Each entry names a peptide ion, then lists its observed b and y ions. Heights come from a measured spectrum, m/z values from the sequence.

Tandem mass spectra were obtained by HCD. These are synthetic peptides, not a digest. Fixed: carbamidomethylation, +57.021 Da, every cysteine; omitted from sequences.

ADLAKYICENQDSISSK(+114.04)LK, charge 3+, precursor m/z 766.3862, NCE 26
<pre>
{147.113, 12} y1
{187.071, 13} b2
{260.197, 13} y2
{300.155, 26} b3
{338.703, 1} y5^2
{371.193, 17} b4
{388.221, 2} b7^2
{395.245, 2} y6^2
{438.761, 1} y7^2
{468.236, 1} b8^2
{496.275, 2} y8^2
{499.287, 9} b5
{502.335, 9} y3
{532.758, 2} b9^2
{589.367, 30} y4
{589.779, 9} b10^2
{617.325, 8} y10^2
{653.808, 21} b11^2
{662.351, 21} b6
{676.399, 100} y5
{681.847, 3} y11^2
{711.322, 7} b12^2
{754.838, 8} b13^2
{761.862, 10} y12^2
{775.435, 49} b7
{789.483, 31} y6
{818.404, 2} y13^2
{854.896, 2} b15^2
{876.515, 52} y7
{899.936, 5} y14^2
{935.466, 15} b8
{963.983, 6} y15^2
{991.542, 58} y8
{999.502, 9} y16^2
{1019.481, 2} b17^2
{1056.044, 4} y17^2
{1064.508, 17} b9
{1076.023, 2} b18^2
{1119.600, 10} y9
{1178.551, 10} b10
{1233.643, 6} y10
{1306.610, 3} b11
{1362.686, 2} y11
{1421.637, 2} b12
{1508.669, 2} b13
</pre>

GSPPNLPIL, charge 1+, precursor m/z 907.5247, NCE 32
<pre>
{242.114, 2} b3
{245.186, 2} y2
{339.166, 1} b4
{342.239, 20} y3
{453.209, 2} b5
{455.323, 5} y4
{566.293, 45} b6
{663.346, 2} b7
{666.419, 5} y6
{763.471, 100} y7
{776.430, 3} b8
</pre>

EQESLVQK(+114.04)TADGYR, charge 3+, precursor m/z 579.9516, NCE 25
<pre>
{175.119, 11} y1
{258.108, 17} b2
{341.661, 4} y6^2
{387.151, 6} b3
{395.204, 38} y3
{462.730, 74} y7^2
{510.231, 75} y4
{526.760, 65} y8^2
{576.294, 78} y9^2
{581.268, 80} y5
{587.267, 8} b5
{632.836, 32} y10^2
{676.352, 58} y11^2
{682.315, 100} y6
{686.336, 9} b6
{740.873, 73} y12^2
{924.453, 33} y7
{1052.512, 15} y8
{1151.580, 4} y9
</pre>

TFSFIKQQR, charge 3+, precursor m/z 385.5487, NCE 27
<pre>
{175.119, 10} y1
{249.123, 10} b2
{280.169, 13} y4^2
{303.178, 9} y2
{336.711, 23} y5^2
{410.245, 22} y6^2
{431.236, 43} y3
{453.761, 100} y7^2
{527.296, 33} y8^2
{559.331, 67} y4
{672.415, 43} y5
{819.484, 6} y6
{906.516, 2} y7
</pre>

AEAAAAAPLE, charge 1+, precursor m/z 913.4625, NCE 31
<pre>
{201.087, 9} b2
{261.145, 11} y2
{272.124, 31} b3
{343.161, 28} b4
{358.197, 83} y3
{414.198, 50} b5
{429.234, 34} y4
{485.235, 100} b6
{556.273, 21} b7
</pre>

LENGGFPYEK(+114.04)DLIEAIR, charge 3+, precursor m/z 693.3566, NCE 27
<pre>
{175.119, 9} y1
{243.134, 42} b2
{288.203, 3} y2
{357.177, 6} b3
{359.240, 8} y3
{414.198, 1} b4
{488.283, 31} y4
{536.311, 9} y8^2
{600.833, 3} y9^2
{601.367, 29} y5
{618.288, 6} b6
{625.296, 1} b10^2
{682.364, 5} y10^2
{714.451, 13} y6
{730.891, 100} y11^2
{739.352, 2} b12^2
{795.894, 3} b13^2
{804.425, 16} y12^2
{829.478, 22} y7
{832.936, 10} y13^2
{860.415, 7} b14^2
{861.446, 27} y14^2
{918.468, 61} y15^2
{982.989, 14} y16^2
{1007.447, 3} b9
{1071.616, 8} y8
{1200.658, 5} y9
{1363.722, 3} y10
{1460.774, 14} y11
</pre>

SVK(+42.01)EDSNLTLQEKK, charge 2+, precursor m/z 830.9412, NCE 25
<pre>
{147.113, 4} y1
{275.208, 12} y2
{357.213, 24} b3
{486.256, 5} b4
{532.309, 11} y4
{645.393, 3} y5
{737.891, 100} y12^2
{746.441, 12} y6
{787.425, 3} y13^2
{915.442, 4} b8
{973.568, 4} y8
{1060.600, 13} y9
{1175.627, 27} y10
{1304.669, 29} y11
{1474.775, 5} y12
</pre>

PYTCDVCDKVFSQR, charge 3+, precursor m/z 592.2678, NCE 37
<pre>
{175.119, 23} y1
{261.123, 23} b2
{303.178, 8} y2
{362.171, 9} b3
{382.724, 3} y6^2
{390.210, 31} y3
{520.253, 22} y8^2
{522.202, 2} b4
{537.278, 100} y4
{569.787, 17} y9^2
{627.301, 13} y10^2
{636.346, 71} y5
{637.229, 21} b5
{707.316, 26} y11^2
{736.297, 2} b6
{757.840, 25} y12^2
{764.441, 55} y6
{839.372, 8} y13^2
{879.468, 38} y7
{1039.499, 72} y8
{1138.567, 22} y9
{1253.594, 28} y10
{1413.625, 10} y11
</pre>

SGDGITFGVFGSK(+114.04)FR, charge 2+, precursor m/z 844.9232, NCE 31
<pre>
{145.061, 5} b2
{175.119, 5} y1
{260.088, 5} b3
{317.109, 34} b4
{322.187, 5} y2
{430.193, 12} b5
{531.241, 10} b6
{564.325, 5} y3
{630.330, 4} y10^2
{651.357, 9} y4
{678.309, 4} b7
{708.379, 36} y5
{735.331, 3} b8
{834.399, 4} b9
{855.447, 72} y6
{954.516, 21} y7
{1011.537, 100} y8
{1158.605, 62} y9
{1259.653, 93} y10
</pre>